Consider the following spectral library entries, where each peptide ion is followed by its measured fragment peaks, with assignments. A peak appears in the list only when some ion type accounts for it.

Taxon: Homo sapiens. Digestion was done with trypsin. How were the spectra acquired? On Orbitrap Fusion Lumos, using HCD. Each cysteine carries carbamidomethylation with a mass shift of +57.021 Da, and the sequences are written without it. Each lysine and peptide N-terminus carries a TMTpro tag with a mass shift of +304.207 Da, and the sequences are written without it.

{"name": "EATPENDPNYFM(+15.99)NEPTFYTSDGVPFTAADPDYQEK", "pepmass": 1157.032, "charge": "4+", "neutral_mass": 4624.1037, "peakList": {"120.081": [45, "imm. F"], "136.076": [102, "imm. Y"], "212.103": [99, "PN internal"], "213.087": [67, "DP internal"], "217.133": [151, "PF-CO internal"], "245.128": [121, "PF internal"], "328.165": [165, "PTF-H2O internal"], "346.176": [152, "PTF internal"], "359.156": [78, "SDGV internal"], "375.166": [44, "PNY internal"], "391.128": [56, "M(+15.99)NE internal"], "417.213": [43, "PFTA internal"], "434.257": [79, "b1"], "451.320": [258, "y1"], "456.172": [48, "PEND internal"], "488.249": [67, "PFTAA internal"], "505.294": [106, "b2"], "542.286": [188, "y6 2+"], "578.348": [49, "a3"], "580.362": [222, "y2"], "603.277": [315, "PFTAAD internal"], "606.342": [582, "b3"], "708.422": [196, "y3"], "832.436": [79, "b5"], "843.420": [161, "y12 2+"], "871.485": [156, "y4"], "946.481": [159, "b6"], "986.511": [87, "y5"], "1043.496": [42, "b7-H2O"], "1061.506": [736, "b7"], "1083.564": [999, "y6"], "1198.590": [264, "y7"], "1269.627": [201, "y8"], "1272.605": [95, "b9"], "1340.664": [122, "y9"], "1435.664": [188, "b10"], "1441.712": [76, "y10"], "1582.729": [101, "b11"], "1685.834": [279, "y12"], "1972.852": [84, "b14"]}}
Conf.: confident, 99%

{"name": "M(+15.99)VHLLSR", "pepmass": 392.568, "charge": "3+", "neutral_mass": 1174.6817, "peakList": {"110.071": [999, "imm. H"], "175.119": [297, "y1"], "245.124": [202, "y2-NH3"], "262.151": [135, "y2"], "305.214": [208, "cleaved tag"], "313.193": [205, "y5 2+"], "375.235": [448, "y3"], "452.250": [198, "b1"], "487.320": [388, "b2-CH4SO"], "488.319": [734, "y4"], "551.318": [137, "b2"], "625.377": [347, "y5"], "724.445": [153, "y6"]}}
Conf.: confident, 99%